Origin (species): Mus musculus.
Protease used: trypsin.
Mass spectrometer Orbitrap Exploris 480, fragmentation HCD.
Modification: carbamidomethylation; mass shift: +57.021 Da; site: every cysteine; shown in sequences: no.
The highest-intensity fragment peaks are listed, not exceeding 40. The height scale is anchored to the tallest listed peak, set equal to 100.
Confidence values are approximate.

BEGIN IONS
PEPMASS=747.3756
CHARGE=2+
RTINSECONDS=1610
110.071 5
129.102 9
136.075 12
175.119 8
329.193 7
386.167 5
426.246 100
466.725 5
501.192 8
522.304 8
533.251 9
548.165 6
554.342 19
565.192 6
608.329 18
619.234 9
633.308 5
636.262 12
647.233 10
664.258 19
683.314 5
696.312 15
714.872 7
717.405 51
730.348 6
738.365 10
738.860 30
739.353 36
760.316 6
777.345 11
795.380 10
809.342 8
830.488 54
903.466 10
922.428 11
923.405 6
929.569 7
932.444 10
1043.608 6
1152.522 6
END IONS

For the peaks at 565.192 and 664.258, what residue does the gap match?
The distance between the peaks is 99.066, which fits the residue mass of valine (V), 99.068.

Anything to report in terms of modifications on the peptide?
Yes, the peptide bears deamidation on N2.

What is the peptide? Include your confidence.
1) YN[Deamidated]GDNVIYKPPGR (confidence 0.98)

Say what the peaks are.
immonium Y at 136.08 | y1 at 175.12 | y3 at 329.19 | internal-GDNV at 386.17 | y4 at 426.25 | y9²⁺ at 522.30 | b5-NH3 at 548.17 | y5 at 554.34 | b5 at 565.19 | y11²⁺ at 608.33 | a6 at 636.26 | b6-NH3 at 647.23 | b6 at 664.26 | y6 at 717.41 | prec-H2O²⁺ at 738.37 | prec-NH3²⁺ at 738.86 | b7-NH3 at 760.32 | b7 at 777.35 | y7 at 830.49 | y9 at 1043.61

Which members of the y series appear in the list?
y1, y3, y4, y5, y6, y7, y9 and y11.